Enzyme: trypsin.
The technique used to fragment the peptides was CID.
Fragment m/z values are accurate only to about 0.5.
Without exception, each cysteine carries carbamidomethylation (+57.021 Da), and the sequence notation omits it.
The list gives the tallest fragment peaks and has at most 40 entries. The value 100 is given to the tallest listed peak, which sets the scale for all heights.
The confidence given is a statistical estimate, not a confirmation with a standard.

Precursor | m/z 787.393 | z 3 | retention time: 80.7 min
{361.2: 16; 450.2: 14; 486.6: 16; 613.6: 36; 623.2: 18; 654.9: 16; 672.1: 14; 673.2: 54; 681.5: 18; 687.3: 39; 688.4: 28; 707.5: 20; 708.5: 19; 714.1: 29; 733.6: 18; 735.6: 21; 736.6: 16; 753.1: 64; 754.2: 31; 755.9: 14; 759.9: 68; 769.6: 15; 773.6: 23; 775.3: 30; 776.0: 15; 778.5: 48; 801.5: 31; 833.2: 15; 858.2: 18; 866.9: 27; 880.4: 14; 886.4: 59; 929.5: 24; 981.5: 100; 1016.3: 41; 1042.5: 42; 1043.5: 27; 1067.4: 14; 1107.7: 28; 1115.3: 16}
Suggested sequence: IDAWNSDTLPIYEPGLDDVVK
Confidence in the match: low, 60%
Observed mass: 2359.157 Da
Fragment assignments:
{361.2: 16 n/a; 450.2: 14 n/a; 486.6: 16 n/a; 613.6: 36 b11(2+); 623.2: 18 n/a; 654.9: 16 n/a; 672.1: 14 n/a; 673.2: 54 y12(2+); 681.5: 18 n/a; 687.3: 39 b6; 688.4: 28 n/a; 707.5: 20 n/a; 708.5: 19 n/a; 714.1: 29 n/a; 733.6: 18 n/a; 735.6: 21 n/a; 736.6: 16 n/a; 753.1: 64 n/a; 754.2: 31 n/a; 755.9: 14 n/a; 759.9: 68 b13(2+); 769.6: 15 n/a; 773.6: 23 n/a; 775.3: 30 n/a; 776.0: 15 n/a; 778.5: 48 n/a; 801.5: 31 n/a; 833.2: 15 n/a; 858.2: 18 n/a; 866.9: 27 n/a; 880.4: 14 n/a; 886.4: 59 n/a; 929.5: 24 n/a; 981.5: 100 n/a; 1016.3: 41 b9; 1042.5: 42 n/a; 1043.5: 27 n/a; 1067.4: 14 n/a; 1107.7: 28 b20(2+); 1115.3: 16 n/a}